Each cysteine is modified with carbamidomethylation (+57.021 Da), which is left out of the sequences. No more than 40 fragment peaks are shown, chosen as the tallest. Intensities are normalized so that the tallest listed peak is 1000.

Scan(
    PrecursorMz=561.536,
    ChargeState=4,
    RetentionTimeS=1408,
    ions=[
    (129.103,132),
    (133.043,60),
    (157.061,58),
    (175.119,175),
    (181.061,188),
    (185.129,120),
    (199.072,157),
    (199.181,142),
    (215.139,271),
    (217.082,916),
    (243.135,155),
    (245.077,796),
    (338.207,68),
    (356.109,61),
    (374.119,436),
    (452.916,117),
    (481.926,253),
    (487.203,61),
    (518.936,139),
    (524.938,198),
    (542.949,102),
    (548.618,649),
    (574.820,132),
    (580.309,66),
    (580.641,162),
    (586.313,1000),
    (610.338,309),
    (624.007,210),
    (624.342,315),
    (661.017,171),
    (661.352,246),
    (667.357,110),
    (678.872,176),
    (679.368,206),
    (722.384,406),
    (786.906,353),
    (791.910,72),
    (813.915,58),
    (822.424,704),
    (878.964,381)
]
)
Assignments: {"175.119": "y1", "574.820": "y9(2+)", "610.338": "y10(2+)", "678.872": "y11(2+)", "452.916": "y11(3+)", "722.384": "y12(2+)", "481.926": "y12(3+)", "786.906": "y13(2+)", "524.938": "y13(3+)", "822.424": "y14(2+)", "548.618": "y14(3+)", "878.964": "y15(2+)", "586.313": "y15(3+)", "624.007": "y16(3+)", "245.077": "b2", "374.119": "b3", "487.203": "b4", "813.915": "y14-17(2+)", "356.109": "b3-18", "217.082": "a2", "185.129": "int(LA)", "215.139": "int(EI-28)", "243.135": "int(EI)", "133.043": "imm C(cam)", "624.342": "y16(3+)+i", "679.368": "y11(2+)+i"}
Candidate: DEEILAESHAKCESKGRKR
Estimated probability: 99%
Not ruled out: n/a
Theoretical neutral mass: 2242.1124 Da
Explained intensity: 82%
Source protein: Kinesin-like protein KIF20B isoform X1 (LOC113499871, A0A7E5W7P1)
Location: 1329-1347
Organism: Trichoplusia ni
Observed mass: 2242.115 Da
Peptide ends: one end was not made by the enzyme

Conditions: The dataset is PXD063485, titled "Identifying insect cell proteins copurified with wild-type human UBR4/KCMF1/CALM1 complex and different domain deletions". The sample derives from Trichoplusia ni. Conditions of this sample: strain: High Five cells; material: purified recombinant human UBR4/KCMF1/CALM1 complex with copurified insect proteins; extract: HisTrap affinity and size-exclusion purification. Proteins were subjected to digestion with Asp-N. The peptide ions were fragmented by HCD; the mass spectrometer was Orbitrap Exploris 480.